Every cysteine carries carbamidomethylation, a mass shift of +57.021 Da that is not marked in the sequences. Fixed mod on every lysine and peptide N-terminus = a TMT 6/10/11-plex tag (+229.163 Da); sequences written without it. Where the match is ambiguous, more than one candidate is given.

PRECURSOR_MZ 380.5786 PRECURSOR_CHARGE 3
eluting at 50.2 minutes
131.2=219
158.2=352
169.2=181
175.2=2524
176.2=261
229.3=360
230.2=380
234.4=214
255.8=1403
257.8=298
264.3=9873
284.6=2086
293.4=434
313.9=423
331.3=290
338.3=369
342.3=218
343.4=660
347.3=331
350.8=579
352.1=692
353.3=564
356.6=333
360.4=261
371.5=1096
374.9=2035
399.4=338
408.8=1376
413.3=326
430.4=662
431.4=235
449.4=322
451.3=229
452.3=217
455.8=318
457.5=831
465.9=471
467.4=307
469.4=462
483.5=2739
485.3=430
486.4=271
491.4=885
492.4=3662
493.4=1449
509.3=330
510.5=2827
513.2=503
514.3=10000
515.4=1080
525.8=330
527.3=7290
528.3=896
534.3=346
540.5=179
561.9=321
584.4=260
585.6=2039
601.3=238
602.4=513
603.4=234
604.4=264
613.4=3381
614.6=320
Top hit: LNGVPVRR (prob. 99%)
Mods: only the fixed ones
Elemental formula: C47[13C]4H91N16[15N]O12
Cleavages seen: 7 of 7
Source protein: 60S ribosomal protein L6-B (PAPYR_9642, A0ABQ8UDH0)
Location: 40-47
Measured neutral mass: 1138.714 Da
Order taken from the database: none
Interpreted peaks: y1 (175.2), y4 2+ (264.3), y2 (331.3), b1 (343.4), p-H2O 3+ (374.9), y3 (430.4), y3 M+1 (431.4), b2 (457.5), b7 2+ (483.5), b3 (514.3), b3 M+1 (515.4), y4 (527.3), y4 M+1 (528.3), b4 (613.4)

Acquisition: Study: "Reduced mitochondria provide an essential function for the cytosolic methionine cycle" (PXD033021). Sample origin: Paratrimastix pyriformis. Proteins were proteolysed with trypsin. Mass spectrometer Orbitrap Fusion, fragmentation CID. Low-resolution MS/MS; allow 0.5 m/z on fragment masses.